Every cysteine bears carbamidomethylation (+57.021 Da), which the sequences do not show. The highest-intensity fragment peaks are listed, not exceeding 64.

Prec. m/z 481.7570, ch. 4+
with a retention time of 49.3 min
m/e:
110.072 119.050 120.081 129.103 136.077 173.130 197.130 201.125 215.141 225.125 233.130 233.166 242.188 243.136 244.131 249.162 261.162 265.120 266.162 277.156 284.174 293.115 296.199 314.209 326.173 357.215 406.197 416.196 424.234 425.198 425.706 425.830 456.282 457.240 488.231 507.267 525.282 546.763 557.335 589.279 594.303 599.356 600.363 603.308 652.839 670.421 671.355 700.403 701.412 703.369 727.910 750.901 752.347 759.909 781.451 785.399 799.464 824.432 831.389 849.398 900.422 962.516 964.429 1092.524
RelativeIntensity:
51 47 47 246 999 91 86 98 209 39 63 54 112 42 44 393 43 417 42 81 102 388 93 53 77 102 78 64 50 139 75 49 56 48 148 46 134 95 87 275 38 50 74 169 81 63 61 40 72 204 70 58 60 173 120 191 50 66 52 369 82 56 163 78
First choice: IYELTVLKDPYTGM(ox)HK
P(correct): 0.99
Chemical formula: C88H138N20O26S
Mass error: +9.2 ppm
Bond coverage: 12 of 15
Fragment annotation: 284.17 = y2, 488.23 = y4, 589.28 = y5, 752.35 = y6, 849.40 = y7, 425.20 = y7^2+, 964.43 = y8, 1092.52 = y9, 546.76 = y9^2+, 603.31 = y10^2+, 652.84 = y11^2+, 703.37 = y12^2+, 759.91 = y13^2+, 824.43 = y14^2+, 277.16 = b2, 406.20 = b3, 129.10 = y1-H2O, 266.16 = y2-H2O, 424.23 = y4-CH4SO, 525.28 = y5-CH4SO, 785.40 = y7-CH4SO, 831.39 = y7-H2O, 416.20 = y7-H2O^2+, 900.42 = y8-CH4SO, 594.30 = y10-H2O^2+, 727.91 = y13-CH4SO^2+, 750.90 = y13-H2O^2+, 249.16 = a2, 173.13 = int TV-CO, 197.13 = int LT-H2O, 201.13 = int TV, 215.14 = int LT, 225.13 = int EL-H2O, 242.19 = int LK, 243.14 = int EL, 244.13 = int KD, 265.12 = int YT, 293.12 = int YE, 296.20 = int LTV-H2O, 314.21 = int LTV, 357.22 = int LKD, 456.28 = int VLKD, 110.07 = imm H, 136.08 = imm Y

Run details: The sample comes from Homo sapiens. Digest: trypsin. Fragmentation technique: HCD.